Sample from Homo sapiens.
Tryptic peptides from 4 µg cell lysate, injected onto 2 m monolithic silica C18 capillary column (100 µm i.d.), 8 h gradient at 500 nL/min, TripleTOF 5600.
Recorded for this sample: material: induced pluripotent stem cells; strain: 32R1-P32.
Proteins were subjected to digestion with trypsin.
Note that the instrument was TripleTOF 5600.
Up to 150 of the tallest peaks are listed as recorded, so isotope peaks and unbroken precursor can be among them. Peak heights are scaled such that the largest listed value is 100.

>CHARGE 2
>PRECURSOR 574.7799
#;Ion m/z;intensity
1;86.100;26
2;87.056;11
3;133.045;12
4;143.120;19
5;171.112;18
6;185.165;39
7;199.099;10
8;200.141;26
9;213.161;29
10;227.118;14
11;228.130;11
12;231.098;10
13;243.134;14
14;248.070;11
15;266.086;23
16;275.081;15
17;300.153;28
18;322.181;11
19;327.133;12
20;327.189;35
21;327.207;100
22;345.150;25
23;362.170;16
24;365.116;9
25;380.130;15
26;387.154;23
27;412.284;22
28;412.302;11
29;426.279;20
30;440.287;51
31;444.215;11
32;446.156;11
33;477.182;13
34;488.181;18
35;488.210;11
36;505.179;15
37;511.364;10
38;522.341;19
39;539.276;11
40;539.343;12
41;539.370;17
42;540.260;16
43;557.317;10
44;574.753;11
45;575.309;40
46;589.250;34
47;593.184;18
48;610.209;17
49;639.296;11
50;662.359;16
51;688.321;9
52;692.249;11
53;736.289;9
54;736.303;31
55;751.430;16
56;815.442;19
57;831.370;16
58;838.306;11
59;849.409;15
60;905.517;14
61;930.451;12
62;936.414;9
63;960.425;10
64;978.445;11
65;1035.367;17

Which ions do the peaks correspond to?
266.086 y2, 380.130 y3, 610.209 y5, 936.414 y8, 213.161 b2, 327.207 b3, 440.287 b4, 248.070 y2-18, 593.184 y5-17, 692.249 y6-17, 522.341 b5-17, 751.430 b7-18, 185.165 a2, 87.056 immonium N, 133.045 immonium C(cam)

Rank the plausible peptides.
LVNIVTENC[+57.0215]S
Confidence: 99%
Competing matches: none

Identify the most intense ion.
m/z 327.207 corresponds to b3, i.e. the first 3 residues (LVN), charge 1+.

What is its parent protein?
Deubiquitinase OTUD6B (OTUD6B, Q8N6M0), residues 284 to 293.